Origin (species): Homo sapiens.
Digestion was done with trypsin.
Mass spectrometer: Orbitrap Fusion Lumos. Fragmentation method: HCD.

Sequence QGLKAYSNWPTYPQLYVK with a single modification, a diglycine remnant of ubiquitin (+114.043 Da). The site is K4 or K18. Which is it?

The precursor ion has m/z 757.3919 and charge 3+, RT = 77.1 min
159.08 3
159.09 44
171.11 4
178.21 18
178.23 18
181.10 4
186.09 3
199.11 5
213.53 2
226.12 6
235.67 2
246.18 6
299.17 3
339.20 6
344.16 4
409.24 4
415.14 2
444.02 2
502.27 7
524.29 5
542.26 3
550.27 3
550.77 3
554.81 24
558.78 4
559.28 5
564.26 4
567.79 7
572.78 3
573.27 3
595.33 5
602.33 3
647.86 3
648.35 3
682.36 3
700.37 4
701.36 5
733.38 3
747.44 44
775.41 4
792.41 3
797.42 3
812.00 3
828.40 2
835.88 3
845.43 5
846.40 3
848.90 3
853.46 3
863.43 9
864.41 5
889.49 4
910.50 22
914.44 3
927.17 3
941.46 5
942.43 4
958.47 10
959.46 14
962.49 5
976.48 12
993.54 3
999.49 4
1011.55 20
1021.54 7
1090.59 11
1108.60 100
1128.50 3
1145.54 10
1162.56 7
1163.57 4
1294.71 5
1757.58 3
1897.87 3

Checked against y9^2 at 554.81, y6 at 747.44 and y9 at 1108.60: K4 fits, no fit for K18. The modification is placed on K4, which gives QGLK[GG]AYSNWPTYPQLYVK.

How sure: confident, 99%
Ion assignments:
1108.60 → y9
747.44 → y6
159.09 → imm(W)
554.81 → y9^2
910.50 → y7
1011.55 → y8
959.46 → b8-NH3
976.48 → b8
1090.59 → y9-H2O
958.47 → b8-H2O
1145.54 → b9-NH3
1162.56 → b9
502.27 → int. YPQL
339.20 → int. PQL
226.12 → int. PQ
246.18 → y2
595.33 → b5-NH3
524.29 → b4-NH3
199.11 → int. PT
409.24 → y3
181.10 → int. PT-H2O
775.41 → b6
171.11 → int. GL
573.27 → b9-NH3^2
186.09 → b2
993.54 → y8-H2O
647.86 → y10^2
572.78 → b9-H2O^2
299.17 → b3